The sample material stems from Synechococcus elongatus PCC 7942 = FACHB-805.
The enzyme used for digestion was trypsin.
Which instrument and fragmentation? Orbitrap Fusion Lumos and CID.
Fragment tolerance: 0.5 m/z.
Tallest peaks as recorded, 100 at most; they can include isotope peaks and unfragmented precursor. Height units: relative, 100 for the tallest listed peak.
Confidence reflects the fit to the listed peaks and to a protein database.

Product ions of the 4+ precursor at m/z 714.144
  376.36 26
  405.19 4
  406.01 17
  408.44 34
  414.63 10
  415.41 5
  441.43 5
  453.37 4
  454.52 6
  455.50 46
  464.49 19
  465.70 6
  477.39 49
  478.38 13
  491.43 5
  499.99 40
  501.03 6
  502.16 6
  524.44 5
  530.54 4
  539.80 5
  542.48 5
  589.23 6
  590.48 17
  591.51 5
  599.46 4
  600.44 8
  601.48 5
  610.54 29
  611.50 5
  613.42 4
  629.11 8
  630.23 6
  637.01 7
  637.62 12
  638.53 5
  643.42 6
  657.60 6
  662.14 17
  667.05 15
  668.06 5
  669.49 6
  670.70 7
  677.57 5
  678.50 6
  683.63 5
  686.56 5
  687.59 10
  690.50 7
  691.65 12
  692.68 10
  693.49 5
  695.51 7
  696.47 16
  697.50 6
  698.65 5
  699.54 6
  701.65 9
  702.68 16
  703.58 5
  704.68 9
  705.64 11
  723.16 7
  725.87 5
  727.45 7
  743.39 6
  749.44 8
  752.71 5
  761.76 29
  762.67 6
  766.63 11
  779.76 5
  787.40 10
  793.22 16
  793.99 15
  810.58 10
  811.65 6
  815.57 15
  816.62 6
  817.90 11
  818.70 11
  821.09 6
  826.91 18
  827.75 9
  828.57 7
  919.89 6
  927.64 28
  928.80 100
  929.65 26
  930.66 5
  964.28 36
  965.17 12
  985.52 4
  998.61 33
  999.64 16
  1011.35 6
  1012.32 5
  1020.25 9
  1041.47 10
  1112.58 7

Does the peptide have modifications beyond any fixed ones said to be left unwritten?
Yes, it bears a TMT 6/10/11-plex tag on the N-terminus, carbamidomethylation on C15 and a TMT 6/10/11-plex tag on K22.

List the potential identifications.
[+229.1629]-IAQGQTVAPNLQALC[+57.0215]EDPQITK[+229.1629] [99%]

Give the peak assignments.
928.80 y14++; 477.39 y2; 499.99 b8++; 964.28 y15++; 408.44 y5++; 998.61 b8; 761.76 b13++; 610.54 y8++; 927.64 b7; 376.36 y1; 662.14 b11++; 590.48 y3; 999.64 b8 isotope; 702.68 y10++; 815.57 y5; 667.05 y9++; 478.38 y2 isotope; 766.63 y11++; 810.58 b6-H2O; 1020.25 b17++; 727.45 b5; 816.62 y5 isotope; 811.65 b6-H2O isotope; 591.51 y3 isotope; 542.48 b3; 524.44 b3-H2O; 599.46 b4

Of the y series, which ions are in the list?
y1, y2, y3, y5, y8, y9, y10, y11, y14 and y15.